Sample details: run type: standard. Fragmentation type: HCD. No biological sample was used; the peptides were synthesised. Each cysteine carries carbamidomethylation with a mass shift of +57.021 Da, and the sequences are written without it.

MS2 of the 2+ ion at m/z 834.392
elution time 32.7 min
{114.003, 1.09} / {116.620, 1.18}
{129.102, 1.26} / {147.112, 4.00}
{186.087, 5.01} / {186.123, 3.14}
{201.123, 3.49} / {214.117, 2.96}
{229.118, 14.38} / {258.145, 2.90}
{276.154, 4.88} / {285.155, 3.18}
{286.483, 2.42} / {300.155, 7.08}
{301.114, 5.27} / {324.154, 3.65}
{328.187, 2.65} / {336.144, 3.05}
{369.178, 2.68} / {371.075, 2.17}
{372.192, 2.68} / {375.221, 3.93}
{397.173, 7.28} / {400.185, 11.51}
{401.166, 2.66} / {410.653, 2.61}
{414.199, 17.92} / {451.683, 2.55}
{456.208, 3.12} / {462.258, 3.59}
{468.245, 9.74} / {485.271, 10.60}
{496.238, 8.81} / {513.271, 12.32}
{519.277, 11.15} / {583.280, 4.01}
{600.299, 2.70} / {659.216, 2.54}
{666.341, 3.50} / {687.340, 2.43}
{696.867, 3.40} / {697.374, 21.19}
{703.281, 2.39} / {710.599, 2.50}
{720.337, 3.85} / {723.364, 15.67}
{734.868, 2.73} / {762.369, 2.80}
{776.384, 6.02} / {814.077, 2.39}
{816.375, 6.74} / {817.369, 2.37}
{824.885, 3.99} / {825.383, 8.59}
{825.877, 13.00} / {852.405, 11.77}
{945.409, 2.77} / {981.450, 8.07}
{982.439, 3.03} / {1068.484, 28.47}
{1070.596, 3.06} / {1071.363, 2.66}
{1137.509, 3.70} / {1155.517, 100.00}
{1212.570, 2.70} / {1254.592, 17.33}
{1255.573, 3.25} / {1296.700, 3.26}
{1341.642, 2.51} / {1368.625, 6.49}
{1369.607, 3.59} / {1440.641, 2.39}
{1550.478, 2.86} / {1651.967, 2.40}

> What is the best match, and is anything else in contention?
LDANVSSEEGFGSVEK [firm]

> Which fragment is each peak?
mz,ion
1155.517,y11+
1068.484,y10+
414.199,b4+
1254.592,y12+
723.364,y7+
229.118,b2+
825.877,parent-NH3++
513.271,b5+
852.405,y8+
400.185,int. DANV
519.277,y5+
485.271,a5+
496.238,b5-NH3+
825.383,parent-H2O++
981.450,y9+
397.173,b4-NH3+
300.155,b3+
816.375,b8+
1368.625,y13+
301.114,int. DAN
186.087,int. AN
276.154,y2+
583.280,b6-NH3+
147.112,y1+
375.221,y3+
720.337,y14++
1137.509,y11-H2O+
462.258,y4+
666.341,y6+
201.123,a2+
285.155,int. ANV
186.123,int. NV-CO
214.117,int. NV
258.145,y2-H2O+
945.409,b9+
600.299,b6+
687.340,b7+
129.102,y1-H2O+

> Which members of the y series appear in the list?
y1, y2, y3, y4, y5, y6, y7, y8, y9, y10, y11, y12, y13 and y14.

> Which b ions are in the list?
b2, b3, b4, b5, b6, b7, b8 and b9.

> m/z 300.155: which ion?
Ion: b3+. m/z: 300.155. Corresponds to the first 3 residues (LDA), charge 1+.

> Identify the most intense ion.
The peak at m/z 1155.517 is the ion y11+, which here means the last 11 residues (SSEEGFGSVEK), charge 1+.